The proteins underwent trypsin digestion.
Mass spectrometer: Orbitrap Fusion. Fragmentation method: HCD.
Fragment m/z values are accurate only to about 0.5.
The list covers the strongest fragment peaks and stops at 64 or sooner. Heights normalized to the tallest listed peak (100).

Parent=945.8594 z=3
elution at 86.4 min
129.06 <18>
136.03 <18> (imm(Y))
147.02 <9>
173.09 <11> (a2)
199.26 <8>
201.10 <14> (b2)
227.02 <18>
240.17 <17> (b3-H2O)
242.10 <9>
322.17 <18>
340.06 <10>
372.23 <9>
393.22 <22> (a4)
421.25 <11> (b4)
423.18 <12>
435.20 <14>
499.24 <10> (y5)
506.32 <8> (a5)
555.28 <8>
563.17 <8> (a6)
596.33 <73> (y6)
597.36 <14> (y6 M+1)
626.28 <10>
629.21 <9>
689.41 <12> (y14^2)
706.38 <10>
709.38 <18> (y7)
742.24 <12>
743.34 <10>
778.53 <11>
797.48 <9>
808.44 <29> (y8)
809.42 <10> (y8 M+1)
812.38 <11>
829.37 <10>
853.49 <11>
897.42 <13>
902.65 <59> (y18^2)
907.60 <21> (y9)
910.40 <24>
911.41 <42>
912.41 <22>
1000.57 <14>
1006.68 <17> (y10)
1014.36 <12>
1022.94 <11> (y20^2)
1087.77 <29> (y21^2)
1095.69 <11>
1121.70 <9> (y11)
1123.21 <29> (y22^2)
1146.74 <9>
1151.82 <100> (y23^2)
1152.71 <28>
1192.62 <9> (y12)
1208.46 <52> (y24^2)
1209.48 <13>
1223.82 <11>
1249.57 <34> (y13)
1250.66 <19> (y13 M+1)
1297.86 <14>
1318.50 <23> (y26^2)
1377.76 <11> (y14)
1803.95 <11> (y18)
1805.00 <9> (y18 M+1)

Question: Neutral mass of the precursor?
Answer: The expression (m/z − 1.00728) × 3 evaluates to 2834.556 Da.

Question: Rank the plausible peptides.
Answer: VTGYLGAEQLPESLKGADVVVIPAGVPR
Confidence in the match: confident, 99%
Other contenders: none found

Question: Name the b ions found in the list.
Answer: b2 and b4.

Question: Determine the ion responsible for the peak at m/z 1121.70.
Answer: The m/z 1121.70 peak is y11, meaning the last 11 residues (DVVVIPAGVPR), charge 1+.

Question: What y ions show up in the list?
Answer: y5, y6, y7, y8, y9, y10, y11, y12, y13, y14, y18, y20, y21, y22, y23, y24 and y26.